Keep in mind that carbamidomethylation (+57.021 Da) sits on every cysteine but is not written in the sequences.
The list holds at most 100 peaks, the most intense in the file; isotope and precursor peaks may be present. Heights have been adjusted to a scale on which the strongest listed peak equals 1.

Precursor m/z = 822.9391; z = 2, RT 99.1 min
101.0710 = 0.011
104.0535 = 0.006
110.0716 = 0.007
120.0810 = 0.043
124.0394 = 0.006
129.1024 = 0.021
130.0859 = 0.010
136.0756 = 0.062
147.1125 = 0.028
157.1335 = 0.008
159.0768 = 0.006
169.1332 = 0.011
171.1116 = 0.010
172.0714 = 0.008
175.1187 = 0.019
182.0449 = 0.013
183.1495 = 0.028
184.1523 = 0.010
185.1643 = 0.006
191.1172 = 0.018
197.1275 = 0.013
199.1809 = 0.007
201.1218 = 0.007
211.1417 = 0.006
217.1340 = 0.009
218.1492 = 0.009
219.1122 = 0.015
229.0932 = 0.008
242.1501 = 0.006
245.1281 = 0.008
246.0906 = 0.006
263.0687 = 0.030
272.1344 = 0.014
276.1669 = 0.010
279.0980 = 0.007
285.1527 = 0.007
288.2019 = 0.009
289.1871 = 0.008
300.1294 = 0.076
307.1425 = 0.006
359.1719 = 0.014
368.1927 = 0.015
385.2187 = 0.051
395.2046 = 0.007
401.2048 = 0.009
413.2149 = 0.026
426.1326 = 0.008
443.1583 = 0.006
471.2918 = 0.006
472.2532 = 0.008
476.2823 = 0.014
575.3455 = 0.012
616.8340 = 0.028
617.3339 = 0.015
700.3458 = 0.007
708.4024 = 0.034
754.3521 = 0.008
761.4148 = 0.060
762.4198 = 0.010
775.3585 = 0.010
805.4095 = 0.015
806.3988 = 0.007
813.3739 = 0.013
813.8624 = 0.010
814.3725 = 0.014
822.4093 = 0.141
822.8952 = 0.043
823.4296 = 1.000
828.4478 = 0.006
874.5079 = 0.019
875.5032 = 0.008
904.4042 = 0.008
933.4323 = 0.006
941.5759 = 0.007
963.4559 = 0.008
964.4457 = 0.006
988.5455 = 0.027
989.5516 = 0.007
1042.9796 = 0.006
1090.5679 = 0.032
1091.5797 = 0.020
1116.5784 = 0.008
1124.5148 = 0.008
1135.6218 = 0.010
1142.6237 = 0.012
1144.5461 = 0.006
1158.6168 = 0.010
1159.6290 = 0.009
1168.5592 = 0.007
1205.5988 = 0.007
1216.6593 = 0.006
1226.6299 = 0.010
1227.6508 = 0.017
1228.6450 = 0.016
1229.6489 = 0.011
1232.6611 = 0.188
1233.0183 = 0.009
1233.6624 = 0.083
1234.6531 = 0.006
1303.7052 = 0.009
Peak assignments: y1 = 175.1187; y2 = 276.1669; y4 = 476.2823; y5 = 575.3455; y7 = 761.4148; y8 = 874.5079; y9 = 988.5455; y10 = 1135.6218; y11 = 1232.6611; y11²⁺ = 616.8340; y12 = 1303.7052; b2 = 171.1116; b4 = 285.1527; b6 = 413.2149; b6-H2O = 395.2046; b9-NH3 = 754.3521; a6 = 385.2187; GGG internal = 172.0714; GGGG internal = 229.0932; PFN internal = 359.1719; PFNL internal = 472.2532; immonium F = 120.0810; y11²⁺ iso1 = 617.3339; y7 iso1 = 762.4198; y8 iso1 = 875.5032; y9 iso1 = 989.5516; y11 iso1 = 1233.6624
Sequences that fit:
- IGGGGAPFNLGEVTVTR - 99%
Modifications: none
Elemental formula: C72H117N21O23
Calculated mass: 1643.8631 Da
Mass error: +0.3 ppm
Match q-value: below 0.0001

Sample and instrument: The proteins underwent trypsin digestion. The peptide ions were fragmented by HCD; the mass spectrometer was Orbitrap Exploris 480.